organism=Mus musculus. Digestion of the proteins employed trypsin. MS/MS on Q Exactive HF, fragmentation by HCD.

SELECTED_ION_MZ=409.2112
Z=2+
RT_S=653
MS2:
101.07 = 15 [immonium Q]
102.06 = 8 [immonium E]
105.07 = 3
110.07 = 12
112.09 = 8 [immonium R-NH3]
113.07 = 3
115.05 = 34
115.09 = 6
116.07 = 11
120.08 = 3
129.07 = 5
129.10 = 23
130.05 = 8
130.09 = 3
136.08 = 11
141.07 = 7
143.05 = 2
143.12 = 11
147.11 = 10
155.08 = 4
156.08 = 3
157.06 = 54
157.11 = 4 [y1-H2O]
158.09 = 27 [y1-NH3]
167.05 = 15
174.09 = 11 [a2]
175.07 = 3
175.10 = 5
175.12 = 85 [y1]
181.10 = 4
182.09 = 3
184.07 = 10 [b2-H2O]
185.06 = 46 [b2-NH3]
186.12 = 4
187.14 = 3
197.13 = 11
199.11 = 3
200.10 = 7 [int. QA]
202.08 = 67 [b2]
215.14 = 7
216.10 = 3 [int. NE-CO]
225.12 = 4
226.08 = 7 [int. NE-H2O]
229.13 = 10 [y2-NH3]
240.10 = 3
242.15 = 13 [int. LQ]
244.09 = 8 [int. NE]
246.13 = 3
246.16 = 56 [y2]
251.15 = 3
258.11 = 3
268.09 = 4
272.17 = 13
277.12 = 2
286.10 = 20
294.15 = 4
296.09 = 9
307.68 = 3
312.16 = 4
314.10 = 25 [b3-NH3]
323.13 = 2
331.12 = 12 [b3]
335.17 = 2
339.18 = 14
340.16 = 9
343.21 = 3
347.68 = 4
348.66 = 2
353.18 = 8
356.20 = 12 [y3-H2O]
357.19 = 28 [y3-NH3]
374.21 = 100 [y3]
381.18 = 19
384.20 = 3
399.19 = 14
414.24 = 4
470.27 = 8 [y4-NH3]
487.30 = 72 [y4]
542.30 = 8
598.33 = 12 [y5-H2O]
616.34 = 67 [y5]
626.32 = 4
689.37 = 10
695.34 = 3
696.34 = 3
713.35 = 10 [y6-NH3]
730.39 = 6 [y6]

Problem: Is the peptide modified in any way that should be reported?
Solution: Nope.

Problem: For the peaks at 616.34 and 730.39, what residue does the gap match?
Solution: Gap 114.05: asparagine (N), residue mass 114.04.

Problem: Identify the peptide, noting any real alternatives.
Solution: SNELQAR (prob. 0.99)

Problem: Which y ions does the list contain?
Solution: y1, y2, y3, y4, y5 and y6.

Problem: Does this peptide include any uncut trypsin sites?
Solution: There are none.